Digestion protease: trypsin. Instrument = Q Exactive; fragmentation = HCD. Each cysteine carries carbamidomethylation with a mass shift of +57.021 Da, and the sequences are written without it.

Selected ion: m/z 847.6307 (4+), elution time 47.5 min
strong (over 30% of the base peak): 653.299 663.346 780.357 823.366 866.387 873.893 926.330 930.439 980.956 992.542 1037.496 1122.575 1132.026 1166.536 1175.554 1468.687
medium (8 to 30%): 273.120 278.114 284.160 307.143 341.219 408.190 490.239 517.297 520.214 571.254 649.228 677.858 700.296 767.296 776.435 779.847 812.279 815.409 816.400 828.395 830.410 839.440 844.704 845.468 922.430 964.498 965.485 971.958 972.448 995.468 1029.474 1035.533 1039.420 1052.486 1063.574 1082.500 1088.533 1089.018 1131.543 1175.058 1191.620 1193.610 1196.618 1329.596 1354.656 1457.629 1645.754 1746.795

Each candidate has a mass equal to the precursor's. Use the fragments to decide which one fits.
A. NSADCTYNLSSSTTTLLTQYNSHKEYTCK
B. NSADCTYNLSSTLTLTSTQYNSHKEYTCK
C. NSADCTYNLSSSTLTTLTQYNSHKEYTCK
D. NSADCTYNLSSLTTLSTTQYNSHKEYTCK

The answer is NSADCTYNLSSTLTLTSTQYNSHKEYTCK, option B.

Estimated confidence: 99%
Annotation:
y2+ 307.14
y3+ 408.19
y4+ 571.25
y5+ 700.30
y6+ 828.40
y8+ 1052.49
y9+ 1166.54
y10+ 1329.60
y11+ 1457.63
y12++ 779.85
y13+ 1645.75
y13++ 823.37
y14+ 1746.80
y14++ 873.89
y15++ 930.44
y16++ 980.96
y17++ 1037.50
y19++ 1131.54
y20++ 1175.06
b3+ 273.12
b6+ 649.23
b7+ 812.28
b8+ 926.33
b9+ 1039.42
y16-H2O++ 971.96
y16-NH3++ 972.45
int YN 278.11
y20++ isotope 1175.55